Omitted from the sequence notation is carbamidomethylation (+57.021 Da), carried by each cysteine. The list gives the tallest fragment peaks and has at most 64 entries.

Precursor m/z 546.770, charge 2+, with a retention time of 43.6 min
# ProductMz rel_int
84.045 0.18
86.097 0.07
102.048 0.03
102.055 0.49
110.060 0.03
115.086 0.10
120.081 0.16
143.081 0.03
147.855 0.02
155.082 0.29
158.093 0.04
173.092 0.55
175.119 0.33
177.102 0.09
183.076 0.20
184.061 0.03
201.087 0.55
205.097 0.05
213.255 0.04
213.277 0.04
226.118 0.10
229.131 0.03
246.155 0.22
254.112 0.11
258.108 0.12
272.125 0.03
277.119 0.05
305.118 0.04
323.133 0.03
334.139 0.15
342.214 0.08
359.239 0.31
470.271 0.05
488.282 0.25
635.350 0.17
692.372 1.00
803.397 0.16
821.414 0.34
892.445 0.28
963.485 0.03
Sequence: EAAEGFELAR
Confidence: near certain, 99%
Modifications: none
Elemental formula: C47H73N13O17
Monoisotopic mass: 1091.5247 Da
Matched intensity: 90%
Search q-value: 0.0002
Source protein: propionyl-CoA carboxylase (SAMN04488557_1054, A0A1I7N249)
Location: 194-203
Precursor neutral mass: 1091.525 Da
Residues the ladder does not order: none
Peak annotations: 84.045 Imm-E-H2O, 86.097 Imm-L/I, 102.055 a1, 115.086 AA-CO internal, 120.081 Imm-F, 143.081 AA internal, 158.093 y1-NH3, 173.092 a2, 175.119 y1, 177.102 GF-CO internal, 183.076 b2-H2O, 201.087 b2, 205.097 GF internal, 229.131 y2-NH3, 246.155 y2, 254.112 b3-H2O, 258.108 AEG internal, 272.125 b3, 277.119 FE internal, 334.139 EGF internal, 342.214 y3-NH3, 359.239 y3, 470.271 y4-H2O, 488.282 y4, 635.350 y5, 692.372 y6, 803.397 y7-H2O, 821.414 y7, 892.445 y8, 963.485 y9

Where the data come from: Sample species: Hyphomicrobium sp. MC8b. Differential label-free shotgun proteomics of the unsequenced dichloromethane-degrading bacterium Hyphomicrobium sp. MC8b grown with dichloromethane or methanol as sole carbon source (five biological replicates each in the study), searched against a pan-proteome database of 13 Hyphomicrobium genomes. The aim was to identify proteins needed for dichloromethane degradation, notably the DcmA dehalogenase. Sample conditions: strain: MC8b; material: cells; medium: mineral minimal medium; time: exponential phase; genome: PRJEB40967. Digestion enzyme: trypsin. For these measurements the instrument was Q Exactive HF.